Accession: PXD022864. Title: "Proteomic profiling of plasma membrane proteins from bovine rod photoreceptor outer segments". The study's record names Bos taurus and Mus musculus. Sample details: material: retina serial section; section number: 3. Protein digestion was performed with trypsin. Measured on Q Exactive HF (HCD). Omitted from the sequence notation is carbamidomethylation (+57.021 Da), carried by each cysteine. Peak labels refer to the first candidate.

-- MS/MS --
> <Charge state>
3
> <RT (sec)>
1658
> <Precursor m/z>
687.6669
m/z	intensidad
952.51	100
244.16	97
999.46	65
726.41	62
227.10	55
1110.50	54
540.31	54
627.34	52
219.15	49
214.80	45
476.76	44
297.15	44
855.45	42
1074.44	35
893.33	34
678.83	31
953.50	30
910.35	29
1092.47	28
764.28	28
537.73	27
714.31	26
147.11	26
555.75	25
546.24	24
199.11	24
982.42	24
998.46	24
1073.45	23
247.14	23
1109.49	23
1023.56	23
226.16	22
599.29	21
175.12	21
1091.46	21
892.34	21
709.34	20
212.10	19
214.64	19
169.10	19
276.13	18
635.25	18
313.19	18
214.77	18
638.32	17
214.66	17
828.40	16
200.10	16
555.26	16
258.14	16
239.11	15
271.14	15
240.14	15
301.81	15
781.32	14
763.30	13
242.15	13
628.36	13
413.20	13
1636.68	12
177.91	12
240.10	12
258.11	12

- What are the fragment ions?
  147.11 (y1), 169.10 (int AP), 199.11 (int PE-CO), 200.10 (int AQ), 226.16 (y2-H2O), 227.10 (int PE), 240.10 (b2-H2O), 240.14 (int EK-H2O), 244.16 (y2), 258.11 (b2), 258.14 (int EK), 297.15 (int PAQ), 413.20 (int PEVS), 476.76 (y9++), 540.31 (y5), 546.24 (b9-H2O++), 627.34 (y6), 635.25 (b5-NH3), 726.41 (y7), 763.30 (b6-H2O), 764.28 (b6-NH3), 781.32 (b6), 855.45 (y8), 892.34 (b7-H2O), 893.33 (b7-NH3), 910.35 (b7), 952.51 (y9), 1023.56 (y10), 1091.46 (b9-H2O), 1092.47 (b9-NH3), 1109.49 (b9)

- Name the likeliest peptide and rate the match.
  * QEQHEEEKAPEVSPAQPK (high, 99%)

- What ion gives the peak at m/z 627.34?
  m/z 627.34 = y6; the last 6 residues (SPAQPK), charge 1+.

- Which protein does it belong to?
  Protein PRRC2C (Prrc2c, Q3TLH4, Mus musculus), residues 90 to 107.